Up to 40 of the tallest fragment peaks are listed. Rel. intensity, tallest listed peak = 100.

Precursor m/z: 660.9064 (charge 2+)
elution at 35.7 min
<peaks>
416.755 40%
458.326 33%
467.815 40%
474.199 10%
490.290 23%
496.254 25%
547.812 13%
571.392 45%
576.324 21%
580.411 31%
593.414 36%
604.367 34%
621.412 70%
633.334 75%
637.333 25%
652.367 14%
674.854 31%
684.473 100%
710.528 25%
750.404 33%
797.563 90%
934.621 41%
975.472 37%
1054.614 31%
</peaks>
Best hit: IGSEHLLLGLLR
Reliability: fairly high, 90%
Other candidates: nothing close
Modifications: none
Formula: C60H105N17O16
Calculated mass: 1319.7925 Da
Precursor error: +4.3 ppm
Matched intensity: 44%
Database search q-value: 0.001
Neutral mass: 1319.798 Da
Residues the ladder does not order: G2-E4, L8-R12
Ions assigned:
<peaks>
416.755 40% unassigned
458.326 33% unassigned
467.815 40% y8^2
474.199 10% unassigned
490.290 23% unassigned
496.254 25% unassigned
547.812 13% unassigned
571.392 45% y5
576.324 21% unassigned
580.411 31% unassigned
593.414 36% unassigned
604.367 34% y11^2
621.412 70% unassigned
633.334 75% unassigned
637.333 25% b6
652.367 14% unassigned
674.854 31% unassigned
684.473 100% y6
710.528 25% unassigned
750.404 33% b7
797.563 90% y7
934.621 41% y8
975.472 37% unassigned
1054.614 31% unassigned
</peaks>

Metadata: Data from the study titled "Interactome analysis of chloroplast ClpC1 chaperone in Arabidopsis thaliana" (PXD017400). organism=Arabidopsis thaliana. Experimental condition: material: rosette leaf, StrepTactin affinity eluate. The protease here was trypsin. The peptides were measured on Q Exactive.